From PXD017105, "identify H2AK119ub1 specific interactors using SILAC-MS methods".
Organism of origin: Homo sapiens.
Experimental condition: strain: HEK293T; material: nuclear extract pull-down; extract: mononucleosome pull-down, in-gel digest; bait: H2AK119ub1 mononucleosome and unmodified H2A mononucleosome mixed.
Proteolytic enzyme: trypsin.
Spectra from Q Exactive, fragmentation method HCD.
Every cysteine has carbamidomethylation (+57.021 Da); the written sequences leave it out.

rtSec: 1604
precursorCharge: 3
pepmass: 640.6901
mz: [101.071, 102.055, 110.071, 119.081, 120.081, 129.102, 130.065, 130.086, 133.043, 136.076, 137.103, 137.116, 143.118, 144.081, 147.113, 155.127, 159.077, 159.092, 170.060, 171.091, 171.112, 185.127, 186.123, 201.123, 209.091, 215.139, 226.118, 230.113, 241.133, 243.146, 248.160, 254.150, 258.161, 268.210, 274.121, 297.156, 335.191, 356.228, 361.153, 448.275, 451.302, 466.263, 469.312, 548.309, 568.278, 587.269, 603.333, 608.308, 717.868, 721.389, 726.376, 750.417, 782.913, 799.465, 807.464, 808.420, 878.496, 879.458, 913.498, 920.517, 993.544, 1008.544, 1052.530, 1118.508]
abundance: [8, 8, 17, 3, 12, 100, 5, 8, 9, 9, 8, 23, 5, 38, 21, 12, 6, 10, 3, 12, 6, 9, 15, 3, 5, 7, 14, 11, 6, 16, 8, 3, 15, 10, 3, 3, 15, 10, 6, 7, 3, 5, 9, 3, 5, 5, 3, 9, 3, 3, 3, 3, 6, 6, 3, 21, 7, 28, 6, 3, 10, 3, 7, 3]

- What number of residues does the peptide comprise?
  The peptide is 19 residues long.

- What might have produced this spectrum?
  LGGKLTGTANKASLCISTK [0.99]

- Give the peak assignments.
  y1-H2O (129.102); y1-NH3 (130.086); immonium C(cam) (133.043); a2 (143.118); y1 (147.113); y3-H2O++ (159.092); b2 (171.112); int GTA (230.113); int GGK (243.146); y2 (248.160); y3 (335.191); b4 (356.228); int SLC (361.153); y4 (448.275); b5-H2O (451.302); b5 (469.312); b12-NH3++ (548.309); y5 (608.308); y14-NH3++ (717.868); y6 (721.389); y14++ (726.376); y15++ (782.913); b9 (799.465); y7 (808.420); y8 (879.458)

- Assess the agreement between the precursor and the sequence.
  Calculated m/z: 640.6909; error: -1.3 ppm.

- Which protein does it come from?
  Poly [ADP-ribose] polymerase 1 (PARP1, P09874), residues 415 to 433.